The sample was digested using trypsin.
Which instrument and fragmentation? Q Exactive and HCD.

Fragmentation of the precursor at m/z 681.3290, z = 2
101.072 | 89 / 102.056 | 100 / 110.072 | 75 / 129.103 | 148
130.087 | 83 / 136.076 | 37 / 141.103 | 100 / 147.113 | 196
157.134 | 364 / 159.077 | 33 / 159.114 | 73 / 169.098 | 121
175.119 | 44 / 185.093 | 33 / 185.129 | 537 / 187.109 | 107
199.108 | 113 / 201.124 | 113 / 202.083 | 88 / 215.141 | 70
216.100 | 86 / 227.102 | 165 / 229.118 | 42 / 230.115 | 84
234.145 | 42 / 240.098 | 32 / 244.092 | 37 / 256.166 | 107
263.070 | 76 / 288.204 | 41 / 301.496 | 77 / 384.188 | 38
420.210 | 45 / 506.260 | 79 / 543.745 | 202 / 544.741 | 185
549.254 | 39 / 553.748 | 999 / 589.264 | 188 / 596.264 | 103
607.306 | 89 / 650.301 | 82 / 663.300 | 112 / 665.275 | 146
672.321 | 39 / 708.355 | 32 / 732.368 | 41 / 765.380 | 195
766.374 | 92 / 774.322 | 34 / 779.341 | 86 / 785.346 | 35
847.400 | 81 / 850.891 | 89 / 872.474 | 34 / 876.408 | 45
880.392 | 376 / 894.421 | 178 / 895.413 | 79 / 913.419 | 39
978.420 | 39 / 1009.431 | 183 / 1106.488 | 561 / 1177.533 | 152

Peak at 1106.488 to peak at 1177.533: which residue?
That is a gap of 71.045, so it matches alanine (A) (residue mass 71.037).

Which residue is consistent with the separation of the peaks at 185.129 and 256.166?
The observed gap, 71.037, agrees with the residue mass of alanine (A), 71.037.

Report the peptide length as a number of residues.
The peptide has 13 residues.

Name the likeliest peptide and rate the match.
1. ALAPETETEGSEK	probable

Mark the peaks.
| m/z | ion |
|---|---|
| 147.113 | y1 |
| 420.210 | y4 |
| 549.254 | y5 |
| 650.301 | y6 |
| 779.341 | y7 |
| 880.392 | y8 |
| 1009.431 | y9 |
| 1106.488 | y10 |
| 553.748 | y10++ |
| 1177.533 | y11 |
| 589.264 | y11++ |
| 185.129 | b2 |
| 256.166 | b3 |
| 129.103 | y1-H2O |
| 130.087 | y1-NH3 |
| 544.741 | y10-H2O++ |
| 157.134 | a2 |
| 672.321 | p-H2O++ |
| 141.103 | internal-AP-CO |
| 169.098 | internal-AP |
| 199.108 | internal-PE-CO |
| 227.102 | internal-PE |
| 102.056 | immonium E |